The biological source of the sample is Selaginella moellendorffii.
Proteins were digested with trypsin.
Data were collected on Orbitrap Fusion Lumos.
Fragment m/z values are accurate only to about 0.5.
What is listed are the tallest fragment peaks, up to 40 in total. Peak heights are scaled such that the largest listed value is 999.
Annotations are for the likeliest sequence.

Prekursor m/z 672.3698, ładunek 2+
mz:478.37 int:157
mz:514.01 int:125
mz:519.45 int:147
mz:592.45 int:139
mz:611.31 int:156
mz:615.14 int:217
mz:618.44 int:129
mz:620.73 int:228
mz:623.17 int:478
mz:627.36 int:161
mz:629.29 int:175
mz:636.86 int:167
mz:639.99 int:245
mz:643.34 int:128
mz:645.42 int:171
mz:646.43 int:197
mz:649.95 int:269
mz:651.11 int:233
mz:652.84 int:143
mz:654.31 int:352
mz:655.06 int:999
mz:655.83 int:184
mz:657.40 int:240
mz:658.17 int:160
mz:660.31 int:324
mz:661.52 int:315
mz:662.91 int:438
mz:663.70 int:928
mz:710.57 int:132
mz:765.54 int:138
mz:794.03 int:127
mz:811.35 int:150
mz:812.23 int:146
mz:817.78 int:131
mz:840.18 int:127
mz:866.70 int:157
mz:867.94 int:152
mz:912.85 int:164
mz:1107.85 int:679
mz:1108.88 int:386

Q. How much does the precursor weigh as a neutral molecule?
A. Evaluating 2 × (m/z − 1.00728) gives 1342.725 Da.

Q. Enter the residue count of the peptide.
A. It contains 13 residues.

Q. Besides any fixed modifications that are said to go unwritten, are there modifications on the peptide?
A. No reportable modification.

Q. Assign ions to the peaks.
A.
478.37 b5
519.45 y5
623.17 y12 2+
663.70 parent-H2O 2+
765.54 y7
866.70 y8
912.85 b9
1107.85 y11
1108.88 y11 M+1

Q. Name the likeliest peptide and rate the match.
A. VHGLATVFSEGVK [confident, 99%]

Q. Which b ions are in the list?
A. b5 and b9.

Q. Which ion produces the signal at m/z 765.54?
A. The ion y7 accounts for m/z 765.54: the last 7 residues (VFSEGVK), charge 1+.

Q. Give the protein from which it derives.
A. Glycine cleavage system P protein (SELMODRAFT_153563, D8S913), residues 338 to 350 (shared; other genes: 1).